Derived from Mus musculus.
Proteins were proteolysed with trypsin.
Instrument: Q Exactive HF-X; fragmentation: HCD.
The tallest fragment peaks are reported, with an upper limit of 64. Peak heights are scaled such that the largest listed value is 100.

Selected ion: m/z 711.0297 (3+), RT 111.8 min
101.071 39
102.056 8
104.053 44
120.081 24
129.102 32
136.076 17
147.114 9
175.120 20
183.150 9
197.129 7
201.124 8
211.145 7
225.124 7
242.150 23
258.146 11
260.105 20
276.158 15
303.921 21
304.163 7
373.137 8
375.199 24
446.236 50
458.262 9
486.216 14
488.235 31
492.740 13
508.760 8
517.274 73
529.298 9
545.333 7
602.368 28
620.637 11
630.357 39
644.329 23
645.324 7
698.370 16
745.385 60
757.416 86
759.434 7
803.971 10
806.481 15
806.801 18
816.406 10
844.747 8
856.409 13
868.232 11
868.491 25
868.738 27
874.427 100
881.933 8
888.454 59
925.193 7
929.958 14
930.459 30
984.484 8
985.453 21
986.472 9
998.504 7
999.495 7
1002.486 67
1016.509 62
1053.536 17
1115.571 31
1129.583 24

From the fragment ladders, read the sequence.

Precursor record: m/z 711.0297 | charge 3+ | neutral mass 2130.067 Da.

We read the y series from the C-terminus, starting from water plus a proton (19.018):
y1 175.120: +156.102 = R
y2 304.163: +129.043 = E
y3 375.199: +71.036 = A
y4 446.236: +71.037 = A
y5 517.274: +71.038 = A
y6 630.357: +113.083 = L/I
y7 745.385: +115.028 = D
y8 874.427: +129.042 = E
y9 1002.486: +128.059 = Q
y10 1115.571: +113.085 = L/I
Going from the last y ion to the whole peptide (MH+): 1015.50 = a gap (residues unknown)

b series read N-terminus first; origin at a proton (1.007):
b ion 458.262: +457.255 = a gap (residues unknown)
b ion 529.298: +71.036 = A
b ion 644.329: +115.031 = D
b ion 757.416: +113.087 = L/I
b ion 888.454: +131.038 = M
b ion 1016.509: +128.055 = Q

Reading, N- to C-terminus: [457.255]ADLMQLQEDLAAAER (unresolved stretches are given as masses). Any L could be I.

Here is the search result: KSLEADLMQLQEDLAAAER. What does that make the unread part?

KSLE accounts for the 457.255 gap (calc. 457.254).
Peptide mass: 2130.063 Da (calculated).

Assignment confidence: confident
Labelled peaks: 101.071 is immonium Q, 102.056 is immonium E, 104.053 is immonium M, 175.120 is y1, 201.124 is internal SL, 242.150 is internal QL, 260.105 is internal MQ, 304.163 is y2, 373.137 is internal QED, 375.199 is y3, 446.236 is y4, 458.262 is b4, 492.740 is y9-18^2, 508.760 is b9^2, 517.274 is y5, 529.298 is b5, 630.357 is y6, 644.329 is b6, 745.385 is y7, 757.416 is b7, 856.409 is y8-18, 874.427 is y8, 888.454 is b8, 984.484 is y9-18, 985.453 is y9-17, 998.504 is b9-18, 1002.486 is y9, 1016.509 is b9, 1115.571 is y10